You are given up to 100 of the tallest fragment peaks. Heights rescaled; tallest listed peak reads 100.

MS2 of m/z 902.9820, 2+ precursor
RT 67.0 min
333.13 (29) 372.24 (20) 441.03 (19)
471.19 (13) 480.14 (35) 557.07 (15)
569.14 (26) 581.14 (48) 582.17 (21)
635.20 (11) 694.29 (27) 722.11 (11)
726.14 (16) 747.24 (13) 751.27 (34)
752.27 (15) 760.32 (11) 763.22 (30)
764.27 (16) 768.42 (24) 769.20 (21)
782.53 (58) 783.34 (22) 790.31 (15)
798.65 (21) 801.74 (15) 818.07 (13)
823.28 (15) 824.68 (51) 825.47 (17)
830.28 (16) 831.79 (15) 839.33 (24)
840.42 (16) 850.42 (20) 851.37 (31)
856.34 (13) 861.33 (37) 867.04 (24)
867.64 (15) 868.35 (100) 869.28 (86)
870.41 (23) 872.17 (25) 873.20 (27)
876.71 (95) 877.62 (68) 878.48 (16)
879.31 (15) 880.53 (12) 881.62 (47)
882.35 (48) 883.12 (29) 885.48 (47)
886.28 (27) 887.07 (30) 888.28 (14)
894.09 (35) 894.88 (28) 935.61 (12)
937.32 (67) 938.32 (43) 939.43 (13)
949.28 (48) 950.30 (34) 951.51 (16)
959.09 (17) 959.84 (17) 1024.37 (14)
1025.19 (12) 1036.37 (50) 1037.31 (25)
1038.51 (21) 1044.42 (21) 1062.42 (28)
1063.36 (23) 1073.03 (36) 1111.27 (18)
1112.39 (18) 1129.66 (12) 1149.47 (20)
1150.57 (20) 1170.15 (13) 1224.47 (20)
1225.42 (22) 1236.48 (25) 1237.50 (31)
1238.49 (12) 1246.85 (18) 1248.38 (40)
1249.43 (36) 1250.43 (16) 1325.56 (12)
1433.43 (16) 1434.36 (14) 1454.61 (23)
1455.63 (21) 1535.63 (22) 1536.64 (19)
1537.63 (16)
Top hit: (cam)-VIGNQSLVNELTFSAR
Match probability: 85%
Other candidates: something unlisted (prob. 15%)
Mods: carbamidomethylation on the N-terminus | Molecular formula: C78H129N23O26 | Monoisotopic mass: 1803.9479 Da | Cleavages seen: 12 of 15 | Precursor neutral mass: 1803.949 Da | Residues whose order the peaks leave open: G3-N4, S14-R16
Peak identities: 333.13 (y3) | 480.14 (y4) | 581.14 (y5) | 694.29 (y6) | 823.28 (y7) | 937.32 (y8) | 1036.37 (y9) | 1149.47 (y10) | 1236.48 (y11) | 1535.63 (y14) | 768.42 (y14++) | 824.68 (y15++) | 441.03 (b4) | 569.14 (b5) | 868.35 (b8) | 1224.47 (b11) | 1325.56 (b12) | 751.27 (b7-H2O) | 850.42 (b8-H2O) | 851.37 (b8-NH3) | 1454.61 (b13-H2O) | 894.09 (precursor-H2O++) | 582.17 (y5 13C) | 938.32 (y8 13C) | 1037.31 (y9 13C) | 1536.64 (y14 13C)

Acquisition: Recorded for this sample: material: liver. Enzyme used for proteolysis: trypsin. Fragmentation used: CID. MS2 resolution: low (0.5 m/z tolerance).